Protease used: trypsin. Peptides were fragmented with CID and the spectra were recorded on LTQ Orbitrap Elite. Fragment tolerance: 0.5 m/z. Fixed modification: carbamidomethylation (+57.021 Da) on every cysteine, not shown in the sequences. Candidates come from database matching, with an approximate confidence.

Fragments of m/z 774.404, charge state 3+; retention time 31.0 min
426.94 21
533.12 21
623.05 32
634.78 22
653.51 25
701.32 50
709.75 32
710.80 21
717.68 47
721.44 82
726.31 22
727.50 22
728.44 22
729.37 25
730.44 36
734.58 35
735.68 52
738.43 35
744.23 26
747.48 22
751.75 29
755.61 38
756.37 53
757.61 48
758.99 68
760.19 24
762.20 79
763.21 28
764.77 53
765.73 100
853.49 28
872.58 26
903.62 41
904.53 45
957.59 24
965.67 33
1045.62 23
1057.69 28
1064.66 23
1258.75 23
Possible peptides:
1. GRAPVNWALVNGETETGATLHK, probability 60%
2. other, probability 40%
Peak annotations: 426.94 = b8²⁺, 533.12 = b10²⁺, 735.68 = y14²⁺, 755.61 = y21³⁺, 903.62 = b18-H2O²⁺, 957.59 = y9, 965.67 = b9, 1045.62 = y20-H2O²⁺, 1064.66 = b10